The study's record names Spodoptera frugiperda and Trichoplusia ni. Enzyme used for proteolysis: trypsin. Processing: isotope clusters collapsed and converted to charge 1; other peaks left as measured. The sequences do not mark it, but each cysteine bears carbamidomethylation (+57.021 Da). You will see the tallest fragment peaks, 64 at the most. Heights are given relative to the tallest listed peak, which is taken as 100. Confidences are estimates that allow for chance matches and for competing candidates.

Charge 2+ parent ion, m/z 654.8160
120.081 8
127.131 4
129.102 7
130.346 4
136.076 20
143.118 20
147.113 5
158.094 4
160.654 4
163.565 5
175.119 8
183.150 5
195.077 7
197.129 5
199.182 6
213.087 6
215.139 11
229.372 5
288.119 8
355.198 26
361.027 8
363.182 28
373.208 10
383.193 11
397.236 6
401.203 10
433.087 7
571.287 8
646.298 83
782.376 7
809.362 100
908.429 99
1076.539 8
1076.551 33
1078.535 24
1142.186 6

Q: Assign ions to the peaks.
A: y1 +R = 175.119; y3 +GM = 363.182; y6 +PAD = 646.298; y7 +Y = 809.362; y8 +V = 908.429; y10 +GI = 1078.535; b3 +ETG = 288.119; b4 +I = 401.203; y1-NH3 = 158.094; b2-H2O = 213.087; b4-H2O = 383.193; a4 = 373.208; immonium Y = 136.076

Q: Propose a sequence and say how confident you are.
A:
#1 ETGIVYPADGMR [confident, 99%]

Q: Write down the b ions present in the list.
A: b3 and b4.

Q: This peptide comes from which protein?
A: Epidermal growth factor receptor kinase substrate 8-like protein 1 isoform X1 (LOC126911560, A0A9R0EZJ3, Spodoptera frugiperda), residues 57 to 68 (not unique: other genes encoding it, 2).

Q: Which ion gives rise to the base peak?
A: m/z 809.362 is assigned as y7, that is, the last 7 residues (YPADGMR), charge 1+.

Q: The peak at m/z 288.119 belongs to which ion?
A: mz=288.119; ion=b3; description=the first 3 residues (ETG), charge 1+